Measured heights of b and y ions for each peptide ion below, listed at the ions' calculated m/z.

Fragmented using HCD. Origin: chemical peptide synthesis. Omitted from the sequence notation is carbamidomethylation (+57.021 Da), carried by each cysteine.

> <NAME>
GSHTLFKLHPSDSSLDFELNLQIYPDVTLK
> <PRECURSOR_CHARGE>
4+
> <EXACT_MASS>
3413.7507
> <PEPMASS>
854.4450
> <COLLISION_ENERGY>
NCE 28
(147.113 | 10) [y1]
(260.197 | 4) [y2]
(282.120 | 8) [b3]
(361.245 | 15) [y3]
(383.167 | 11) [b4]
(418.232 | 4) [y7^2+]
(460.313 | 13) [y4]
(496.251 | 8) [b5]
(511.283 | 7) [b9^2+]
(574.953 | 9) [b16^3+]
(623.976 | 3) [b17^3+]
(643.320 | 10) [b6]
(660.838 | 5) [b12^2+]
(666.990 | 10) [b18^3+]
(672.393 | 77) [y6]
(704.685 | 5) [b19^3+]
(742.699 | 5) [b20^3+]
(747.870 | 7) [b14^2+]
(780.394 | 9) [b21^3+]
(804.412 | 16) [b15^2+]
(835.456 | 90) [y7]
(861.926 | 77) [b16^2+]
(884.499 | 5) [b8]
(935.460 | 42) [b17^2+]
(947.480 | 3) [b25^3+]
(948.540 | 67) [y8]
(999.981 | 100) [b18^2+]
(1021.558 | 15) [b9]
(1052.528 | 4) [b28^3+]
(1056.523 | 26) [b19^2+]
(1076.599 | 29) [y9]
(1113.545 | 32) [b20^2+]
(1170.087 | 11) [b21^2+]
(1189.683 | 13) [y10]
(1303.726 | 7) [y11]

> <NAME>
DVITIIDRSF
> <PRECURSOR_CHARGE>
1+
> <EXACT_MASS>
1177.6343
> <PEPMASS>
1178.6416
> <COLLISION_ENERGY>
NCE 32
(215.103 | 12) [b2]
(253.118 | 2) [y2]
(328.187 | 16) [b3]
(409.219 | 100) [y3]
(429.234 | 41) [b4]
(542.318 | 9) [b5]
(637.330 | 6) [y5]
(655.403 | 5) [b6]
(750.414 | 5) [y6]
(851.462 | 5) [y7]
(926.531 | 25) [b8]
(964.546 | 5) [y8]
(1013.563 | 11) [b9]
(1063.615 | 74) [y9]

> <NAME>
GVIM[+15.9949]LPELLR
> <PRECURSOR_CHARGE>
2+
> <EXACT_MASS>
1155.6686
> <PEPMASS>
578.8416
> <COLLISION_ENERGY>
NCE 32
(157.097 | 5) [b2]
(175.119 | 6) [y1]
(270.181 | 14) [b3]
(288.203 | 2) [y2]
(314.195 | 3) [y5^2+]
(370.737 | 1) [y6^2+]
(401.287 | 4) [y3]
(417.217 | 14) [b4]
(444.255 | 2) [y7^2+]
(500.797 | 6) [y8^2+]
(627.382 | 100) [y5]
(740.466 | 45) [y6]
(869.480 | 1) [b8]
(887.502 | 32) [y7]
(1000.586 | 8) [y8]

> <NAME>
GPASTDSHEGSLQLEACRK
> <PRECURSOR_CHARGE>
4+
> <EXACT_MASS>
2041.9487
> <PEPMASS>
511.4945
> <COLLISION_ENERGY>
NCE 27
(147.113 | 5) [y1]
(155.081 | 26) [b2]
(226.119 | 10) [b3]
(267.644 | 3) [y4^2+]
(313.151 | 3) [b4]
(388.708 | 3) [y6^2+]
(476.574 | 4) [y12^3+]
(505.584 | 25) [y13^3+]
(534.282 | 8) [y4]
(543.927 | 5) [y14^3+]
(577.609 | 16) [y15^3+]
(606.620 | 52) [y16^3+]
(630.299 | 100) [y17^3+]
(634.281 | 6) [b13^2+]
(645.827 | 10) [y11^2+]
(663.324 | 10) [y5]
(714.357 | 5) [y12^2+]
(757.873 | 4) [y13^2+]
(776.408 | 7) [y6]
(815.386 | 4) [y14^2+]

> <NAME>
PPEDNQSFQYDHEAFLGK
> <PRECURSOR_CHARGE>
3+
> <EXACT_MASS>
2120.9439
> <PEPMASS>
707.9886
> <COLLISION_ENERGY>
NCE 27
(147.113 | 48) [y1]
(195.113 | 6) [b2]
(204.134 | 100) [y2]
(317.218 | 29) [y3]
(324.155 | 12) [b3]
(401.216 | 54) [y7^2+]
(439.182 | 27) [b4]
(458.730 | 15) [y8^2+]
(464.287 | 18) [y4]
(535.324 | 20) [y5]
(540.261 | 28) [y9^2+]
(553.225 | 7) [b5]
(604.291 | 13) [y10^2+]
(664.366 | 30) [y6]
(677.825 | 16) [y11^2+]
(681.284 | 28) [b6]
(721.341 | 13) [y12^2+]
(729.800 | 26) [b12^2+]
(768.316 | 39) [b7]
(785.370 | 4) [y13^2+]
(794.321 | 64) [b13^2+]
(801.425 | 31) [y7]
(829.840 | 81) [b14^2+]
(842.392 | 21) [y14^2+]
(899.905 | 20) [y15^2+]
(903.374 | 77) [b15^2+]
(915.384 | 23) [b8]
(916.452 | 34) [y8]
(959.916 | 32) [b16^2+]
(964.427 | 19) [y16^2+]
(988.427 | 19) [b17^2+]
(1012.953 | 70) [y17^2+]
(1043.443 | 20) [b9]
(1079.516 | 39) [y9]
(1206.506 | 5) [b10]
(1207.574 | 15) [y10]
(1321.533 | 16) [b11]

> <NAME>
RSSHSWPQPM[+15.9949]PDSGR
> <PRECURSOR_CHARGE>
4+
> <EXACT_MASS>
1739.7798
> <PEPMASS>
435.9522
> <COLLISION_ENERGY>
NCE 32
(175.119 | 7) [y1]
(232.140 | 1) [y2]
(234.619 | 5) [b4^2+]
(266.130 | 7) [y5^2+]
(278.135 | 5) [b5^2+]
(319.172 | 44) [y3]
(322.823 | 7) [b8^3+]
(331.172 | 2) [b3]
(355.174 | 7) [b9^3+]
(371.175 | 25) [b6^2+]
(388.174 | 6) [y7^2+]
(419.701 | 8) [b7^2+]
(434.199 | 10) [y4]
(468.231 | 8) [b4]
(483.731 | 77) [b8^2+]
(531.252 | 100) [y5]
(532.257 | 22) [b9^2+]
(555.263 | 14) [b5]
(678.288 | 2) [y6]
(741.343 | 36) [b6]
(775.340 | 1) [y7]
(966.454 | 1) [b8]

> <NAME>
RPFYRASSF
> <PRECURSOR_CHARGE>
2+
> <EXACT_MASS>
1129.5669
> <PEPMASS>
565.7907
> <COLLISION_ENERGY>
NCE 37
(166.086 | 32) [y1]
(253.118 | 22) [y2]
(254.161 | 5) [b2]
(340.150 | 1) [y3]
(360.701 | 15) [b5^2+]
(396.219 | 4) [b6^2+]
(401.230 | 7) [b3]
(439.735 | 8) [b7^2+]
(483.251 | 20) [b8^2+]
(487.740 | 13) [y8^2+]
(564.293 | 18) [b4]
(567.289 | 3) [y5]
(730.352 | 18) [y6]
(877.420 | 28) [y7]
(974.473 | 100) [y8]

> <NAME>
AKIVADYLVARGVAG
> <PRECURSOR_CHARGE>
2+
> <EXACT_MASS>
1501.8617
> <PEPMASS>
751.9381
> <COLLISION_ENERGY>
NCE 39
(147.076 | 3) [y2]
(200.139 | 100) [b2]
(303.166 | 1) [y4]
(313.223 | 53) [b3]
(381.213 | 3) [b7^2+]
(412.292 | 12) [b4]
(459.267 | 9) [y5]
(483.329 | 3) [b5]
(530.305 | 18) [y6]
(598.356 | 1) [b6]
(629.369 | 21) [b12^2+]
(629.373 | 21) [y7]
(714.422 | 1) [b14^2+]
(742.457 | 20) [y8]
(761.419 | 1) [b7]
(905.520 | 80) [y9]
(1020.547 | 37) [y10]
(1044.609 | 1) [b10]
(1091.584 | 72) [y11]
(1190.653 | 67) [y12]
(1303.737 | 33) [y13]

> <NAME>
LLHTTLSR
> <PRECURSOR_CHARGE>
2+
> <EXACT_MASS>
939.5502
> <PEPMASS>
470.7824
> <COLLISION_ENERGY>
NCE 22
(175.119 | 1) [y1]
(227.175 | 5) [b2]
(262.151 | 1) [y2]
(357.698 | 100) [y6^2+]
(364.234 | 16) [b3]
(375.235 | 2) [y3]
(414.240 | 12) [y7^2+]
(465.282 | 3) [b4]
(476.283 | 7) [y4]
(566.330 | 1) [b5]
(577.330 | 24) [y5]
(679.414 | 1) [b6]
(714.389 | 17) [y6]
(766.446 | 1) [b7]
(827.473 | 1) [y7]

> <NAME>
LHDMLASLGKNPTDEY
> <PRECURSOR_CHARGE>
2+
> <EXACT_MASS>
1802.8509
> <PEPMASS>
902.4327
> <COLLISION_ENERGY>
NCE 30
(182.081 | 23) [y1]
(251.150 | 100) [b2]
(366.177 | 84) [b3]
(497.218 | 42) [b4]
(610.302 | 55) [b5]
(624.251 | 64) [y5]
(681.339 | 59) [b6]
(738.294 | 16) [y6]
(747.375 | 32) [b14^2+]
(768.371 | 21) [b7]
(845.891 | 27) [y15^2+]
(881.455 | 26) [b8]
(923.411 | 44) [y8]
(1194.564 | 32) [y11]
(1553.715 | 16) [y14]